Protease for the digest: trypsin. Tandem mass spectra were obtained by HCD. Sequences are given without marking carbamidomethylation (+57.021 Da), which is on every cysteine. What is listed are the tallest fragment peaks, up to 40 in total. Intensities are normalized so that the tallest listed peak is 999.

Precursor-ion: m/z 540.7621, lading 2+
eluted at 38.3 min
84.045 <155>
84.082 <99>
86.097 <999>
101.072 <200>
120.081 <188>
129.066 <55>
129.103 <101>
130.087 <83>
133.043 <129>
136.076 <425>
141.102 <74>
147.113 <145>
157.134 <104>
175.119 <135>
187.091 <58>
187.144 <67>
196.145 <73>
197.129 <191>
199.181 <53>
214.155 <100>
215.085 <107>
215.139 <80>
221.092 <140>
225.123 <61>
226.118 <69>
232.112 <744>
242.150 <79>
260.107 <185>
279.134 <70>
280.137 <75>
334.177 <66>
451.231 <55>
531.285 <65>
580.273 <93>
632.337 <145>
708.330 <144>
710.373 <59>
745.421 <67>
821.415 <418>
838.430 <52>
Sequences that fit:
1. CVLQEFER	99%
Calculated monoisotopic mass: 1079.5070 Da
Precursor mass error: +2.5 ppm
Share of listed intensity explained: 58%
Bond coverage: 5 of 7
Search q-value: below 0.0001
Peak labels: 86.097 imm(L/I) | 232.112 a2 | 821.415 y6 | 101.072 imm(Q) | 120.081 imm(F) | 260.107 b2 | 84.045 imm(E-18) | 708.330 y5 | 175.119 y1 | 133.043 a1 | 214.155 int(LQ-28) | 580.273 y4 | 242.150 int(LQ) | 451.231 y3